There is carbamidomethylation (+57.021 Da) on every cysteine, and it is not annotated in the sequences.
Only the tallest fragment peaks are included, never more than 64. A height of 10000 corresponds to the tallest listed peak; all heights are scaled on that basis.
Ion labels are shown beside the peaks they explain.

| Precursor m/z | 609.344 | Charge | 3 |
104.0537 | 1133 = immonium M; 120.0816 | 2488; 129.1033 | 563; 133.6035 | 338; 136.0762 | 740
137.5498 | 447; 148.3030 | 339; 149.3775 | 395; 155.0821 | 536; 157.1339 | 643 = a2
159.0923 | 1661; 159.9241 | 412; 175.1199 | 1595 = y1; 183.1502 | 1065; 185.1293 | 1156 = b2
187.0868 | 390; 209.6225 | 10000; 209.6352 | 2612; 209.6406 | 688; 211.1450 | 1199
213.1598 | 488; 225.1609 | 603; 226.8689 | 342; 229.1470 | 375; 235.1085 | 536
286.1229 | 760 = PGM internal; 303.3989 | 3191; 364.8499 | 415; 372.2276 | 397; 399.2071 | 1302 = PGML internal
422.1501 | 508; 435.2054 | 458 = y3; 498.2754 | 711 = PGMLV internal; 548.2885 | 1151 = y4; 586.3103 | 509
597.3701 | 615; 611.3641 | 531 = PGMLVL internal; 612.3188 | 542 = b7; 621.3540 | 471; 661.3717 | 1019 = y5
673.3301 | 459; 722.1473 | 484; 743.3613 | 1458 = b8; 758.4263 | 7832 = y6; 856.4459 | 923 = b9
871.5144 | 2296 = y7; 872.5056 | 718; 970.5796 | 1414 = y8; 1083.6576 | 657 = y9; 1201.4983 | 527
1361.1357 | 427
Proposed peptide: IAMAAPGMLVLPLIMER
How sure: near certain, 99%
Mods: none
Chemical formula: C82H144N20O20S3
Share of listed intensity explained: 42%
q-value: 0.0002
Protein match: Sideroflexin-2 (Sfxn2, Q9VVW3)
Protein's organism: Drosophila melanogaster
Precursor neutral mass: 1825.010 Da
Order taken from the database: I1-A2, M3-G7, M15-E16

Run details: The sample under study is from Drosophila melanogaster. The study maps mitochondrial protein methylation in Drosophila larvae using stable isotope labelling of amino acids in flies (methyl-SILAF) on holidic food. These runs appear to test whether folate species contribute methyl groups to proteins: larvae were fed heavy-labelled serine and total lysates were compared with a background run. Proteins were digested with trypsin. Dissociation method: HCD.